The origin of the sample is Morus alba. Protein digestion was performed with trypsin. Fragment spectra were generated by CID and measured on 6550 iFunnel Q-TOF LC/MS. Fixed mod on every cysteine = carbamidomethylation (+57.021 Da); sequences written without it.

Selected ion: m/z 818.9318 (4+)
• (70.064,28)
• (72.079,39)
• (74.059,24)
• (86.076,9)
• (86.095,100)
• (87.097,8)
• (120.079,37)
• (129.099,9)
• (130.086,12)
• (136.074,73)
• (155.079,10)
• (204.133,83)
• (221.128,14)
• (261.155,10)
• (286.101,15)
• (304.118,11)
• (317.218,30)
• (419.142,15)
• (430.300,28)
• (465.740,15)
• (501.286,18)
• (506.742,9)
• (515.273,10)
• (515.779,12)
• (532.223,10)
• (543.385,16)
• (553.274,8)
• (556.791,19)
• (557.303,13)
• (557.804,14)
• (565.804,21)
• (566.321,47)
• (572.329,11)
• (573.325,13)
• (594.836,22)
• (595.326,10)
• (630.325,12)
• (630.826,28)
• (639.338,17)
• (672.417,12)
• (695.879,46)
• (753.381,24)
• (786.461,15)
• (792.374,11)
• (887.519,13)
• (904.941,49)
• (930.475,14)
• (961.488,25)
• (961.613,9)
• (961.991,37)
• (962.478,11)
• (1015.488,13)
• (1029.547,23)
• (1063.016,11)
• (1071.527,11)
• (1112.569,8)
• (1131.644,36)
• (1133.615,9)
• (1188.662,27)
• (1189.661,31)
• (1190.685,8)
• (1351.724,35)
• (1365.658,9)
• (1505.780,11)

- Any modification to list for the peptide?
  No reportable modification.

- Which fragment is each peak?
  y1^2+ = 74.06 | y2 = 204.13 | y3 = 317.22 | y4 = 430.30 | y5 = 543.39 | y6 = 672.42 | y7 = 786.46 | y8 = 887.52 | y10 = 1131.64 | y10^2+ = 566.32 | y11 = 1188.66 | y11^2+ = 594.84 | y12 = 1351.72 | b4 = 501.29 | b5 = 572.33 | b9 = 930.48 | b9^2+ = 465.74 | b10 = 1029.55 | b10^2+ = 515.27 | b11^2+ = 565.80 | b12^2+ = 639.34 | b13^2+ = 695.88 | b14 = 1505.78 | b14^2+ = 753.38 | b17^2+ = 904.94 | b18^2+ = 961.49 | b20^2+ = 1071.53 | b25^2+ = 1365.66 | y1-17 = 130.09 | y10-17^2+ = 557.80 | b11-18 = 1112.57 | b11-18^2+ = 556.79 | b12-18^2+ = 630.33 | internal-DTSD = 419.14 | P immonium = 70.06 | V immonium = 72.08 | L/I immonium = 86.10 | F immonium = 120.08 | Y immonium = 136.07 | L/I immonium isotope = 87.10 | b10^2+ isotope = 515.78 | b18^2+ isotope = 961.99 | y11 isotope = 1189.66

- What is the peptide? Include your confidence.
  LIHHAVDSGVTFLDTSDLYGPFTNEILLGK - 0.99

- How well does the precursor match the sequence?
  Calc. m/z 818.9264, error +6.6 ppm.